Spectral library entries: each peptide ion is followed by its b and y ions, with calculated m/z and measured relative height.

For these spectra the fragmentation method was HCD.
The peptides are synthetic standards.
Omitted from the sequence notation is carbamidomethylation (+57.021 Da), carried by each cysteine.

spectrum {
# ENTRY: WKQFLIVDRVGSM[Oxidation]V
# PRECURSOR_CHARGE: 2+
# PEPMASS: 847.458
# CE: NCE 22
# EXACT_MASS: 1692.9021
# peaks
991.524 100 [y9],
1379.735 92 [y12],
878.440 87 [y8],
315.182 72 [b2],
779.372 54 [y7],
703.393 50 [b5],
1251.677 50 [y11],
788.919 49 [b13(2+)],
816.477 48 [b6],
1104.608 48 [y10],
443.240 45 [b3],
664.345 35 [y6],
1285.742 35 [b10],
409.175 30 [y4],
1030.572 27 [b8],
590.309 23 [b4],
915.545 23 [b7],
1186.673 21 [b9],
508.244 17 [y5],
754.419 16 [y13(2+)],
352.154 14 [y3],
690.371 14 [y12(2+)],
265.122 13 [y2]
}

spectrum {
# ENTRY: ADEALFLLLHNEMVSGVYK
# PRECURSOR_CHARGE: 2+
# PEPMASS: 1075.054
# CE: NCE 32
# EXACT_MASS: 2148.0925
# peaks
1163.551 100 [y10],
310.176 84 [y2],
387.151 67 [b4],
1276.635 64 [y11],
316.114 63 [b3],
553.298 52 [y5],
500.235 48 [b5],
1389.719 44 [y12],
647.304 43 [b6],
1026.492 42 [y9],
760.388 41 [b7],
147.113 30 [y1],
1502.804 27 [y13],
187.071 26 [b2],
873.472 23 [b8],
1649.872 22 [y14],
825.440 18 [y14(2+)],
466.266 17 [y4],
652.366 16 [y6],
783.407 15 [y7],
683.854 14 [b12(2+)],
1366.700 14 [b12],
582.279 12 [y10(2+)],
912.450 12 [y8],
1497.741 12 [b13],
751.905 11 [y13(2+)],
1123.615 11 [b10],
409.245 10 [y3],
1839.931 10 [b17],
986.556 9 [b9],
1596.809 9 [b14],
982.021 7 [y17(2+)],
1237.658 7 [b11],
917.500 6 [y16(2+)]
}

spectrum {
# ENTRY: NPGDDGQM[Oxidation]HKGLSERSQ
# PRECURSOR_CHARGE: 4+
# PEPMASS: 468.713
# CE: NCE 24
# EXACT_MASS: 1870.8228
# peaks
458.558 100 [y12(3+)],
554.250 93 [y15(3+)],
586.601 69 [y16(3+)],
496.900 59 [y13(3+)],
594.793 21 [y10(2+)],
606.284 17 [y5],
521.275 14 [y9(2+)],
535.242 14 [y14(3+)],
212.103 10 [b2],
147.076 7 [y1],
303.646 7 [y5(2+)],
452.746 7 [y8(2+)],
519.252 7 [y4],
744.847 7 [y13(2+)],
396.865 3 [y10(3+)],
687.333 3 [y12(2+)],
776.390 3 [y7]
}

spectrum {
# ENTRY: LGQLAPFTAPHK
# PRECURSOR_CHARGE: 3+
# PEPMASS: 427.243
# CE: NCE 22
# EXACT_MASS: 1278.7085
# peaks
399.219 100 [y7(2+)],
797.430 69 [y7],
299.171 46 [b3],
583.819 41 [y11(2+)],
553.309 33 [y5],
434.737 25 [y8(2+)],
381.224 23 [y3],
171.113 21 [b2],
483.293 17 [b5],
868.468 16 [y8],
412.255 15 [b4],
491.279 15 [y9(2+)],
700.378 14 [y6],
452.262 11 [y4],
555.309 11 [y10(2+)],
580.345 9 [b6],
981.552 8 [y9],
727.414 5 [b7],
147.113 4 [y1],
277.158 4 [y5(2+)],
284.172 4 [y2],
226.634 1 [y4(2+)]
}

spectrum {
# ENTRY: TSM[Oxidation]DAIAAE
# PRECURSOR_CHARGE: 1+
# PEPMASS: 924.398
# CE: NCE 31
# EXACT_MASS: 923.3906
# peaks
522.186 100 [b5],
451.149 52 [b4],
635.271 30 [b6],
706.308 20 [b7],
336.122 11 [b3],
219.098 8 [y2],
290.135 6 [y3]
}

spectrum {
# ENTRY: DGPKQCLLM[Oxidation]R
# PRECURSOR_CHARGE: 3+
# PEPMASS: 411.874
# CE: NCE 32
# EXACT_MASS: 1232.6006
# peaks
435.238 100 [y3],
322.154 42 [y2],
175.119 37 [y1],
686.293 31 [b6],
526.262 30 [b5],
548.323 17 [y4],
173.056 13 [b2],
398.203 8 [b4],
482.757 8 [y7(2+)],
218.123 7 [y3(2+)],
708.353 7 [y5],
836.412 6 [y6],
263.635 4 [b5(2+)],
799.377 4 [b7],
270.108 3 [b3],
274.665 3 [y4(2+)],
343.650 3 [b6(2+)]
}

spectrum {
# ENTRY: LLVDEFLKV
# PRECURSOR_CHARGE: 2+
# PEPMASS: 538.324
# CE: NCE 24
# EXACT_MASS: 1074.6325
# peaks
849.472 100 [y7],
227.175 50 [b2],
750.403 26 [y6],
962.556 13 [y8],
246.181 10 [y2],
830.466 8 [b7],
326.244 5 [b3],
635.376 5 [y5],
717.382 5 [b6],
118.086 3 [y1],
425.239 3 [y7(2+)],
479.784 3 [b8(2+)],
506.334 3 [y4],
958.561 3 [b8],
359.265 2 [y3],
441.271 2 [b4],
481.781 2 [y8(2+)],
570.313 2 [b5]
}

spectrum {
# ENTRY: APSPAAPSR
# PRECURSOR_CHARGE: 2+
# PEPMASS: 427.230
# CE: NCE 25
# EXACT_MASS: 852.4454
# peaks
299.669 100 [y6(2+)],
598.331 91 [y6],
685.363 72 [y7],
391.711 56 [y8(2+)],
256.129 38 [b3],
169.097 37 [b2],
343.185 37 [y7(2+)],
430.241 18 [y4],
501.278 18 [y5],
359.204 15 [y3],
782.416 4 [y8],
495.256 3 [b6],
353.182 2 [b4],
424.219 2 [b5]
}

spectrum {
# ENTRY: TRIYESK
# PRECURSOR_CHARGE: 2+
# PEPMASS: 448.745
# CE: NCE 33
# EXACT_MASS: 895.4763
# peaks
663.346 100 [b5],
234.145 63 [y2],
147.113 36 [y1],
534.303 34 [b4],
750.378 23 [b6],
258.156 16 [b2],
371.240 13 [b3],
639.335 6 [y5],
526.251 5 [y4],
363.187 3 [y3],
332.177 2 [b5(2+)],
398.222 1 [y6(2+)]
}

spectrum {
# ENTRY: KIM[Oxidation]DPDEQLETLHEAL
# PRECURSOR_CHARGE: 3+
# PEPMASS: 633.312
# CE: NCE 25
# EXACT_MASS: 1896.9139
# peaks
812.415 100 [y7],
883.917 100 [b15(2+)],
973.430 70 [b8],
132.102 67 [y1],
683.372 58 [y6],
925.499 52 [y8],
845.371 50 [b7],
716.328 45 [b6],
423.189 43 [b7(2+)],
848.398 41 [b14(2+)],
543.760 37 [b9(2+)],
487.218 34 [b8(2+)],
504.249 27 [b4],
389.222 25 [b3],
469.241 21 [y4],
463.253 16 [y8(2+)],
1086.514 14 [b9],
582.325 13 [y5],
1053.557 13 [y9],
358.668 12 [b6(2+)],
608.282 12 [b10(2+)],
203.139 7 [y2],
406.711 7 [y7(2+)],
591.804 7 [y10(2+)],
783.877 7 [b13(2+)],
242.186 5 [b2]
}

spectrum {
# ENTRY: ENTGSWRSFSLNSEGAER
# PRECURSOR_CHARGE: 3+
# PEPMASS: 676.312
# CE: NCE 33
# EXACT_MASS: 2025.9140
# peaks
892.422 100 [y16(2+)],
648.295 80 [y6],
762.338 80 [y7],
432.220 73 [y4],
841.898 72 [y15(2+)],
813.387 44 [y14(2+)],
175.119 43 [y1],
676.831 39 [y12(2+)],
561.263 31 [y5],
962.454 31 [y9],
875.422 29 [y8],
769.871 23 [y13(2+)],
244.093 21 [b2],
949.443 9 [y17(2+)],
375.199 7 [y3]
}

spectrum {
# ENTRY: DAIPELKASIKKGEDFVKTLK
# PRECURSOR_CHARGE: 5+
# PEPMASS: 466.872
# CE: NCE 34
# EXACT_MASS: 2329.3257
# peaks
147.113 100 [y1],
677.733 80 [y18(3+)],
187.071 62 [b2],
489.340 51 [y4],
602.368 49 [y16(3+)],
782.459 44 [y14(2+)],
582.835 40 [y10(2+)],
260.197 38 [y2],
361.245 36 [y3],
368.242 29 [y6(2+)],
588.408 25 [y5],
645.382 24 [y17(3+)],
646.882 24 [y11(2+)],
1036.567 22 [y9],
564.673 18 [y15(3+)],
846.506 16 [y15(2+)],
850.503 15 [y7],
518.787 13 [y9(2+)],
521.975 11 [y14(3+)],
735.476 11 [y6],
425.755 9 [y7(2+)],
903.048 9 [y16(2+)],
1164.662 9 [y10],
294.708 7 [y5(2+)],
300.155 7 [b3],
451.270 7 [b13(3+)],
519.795 7 [b10(2+)]
}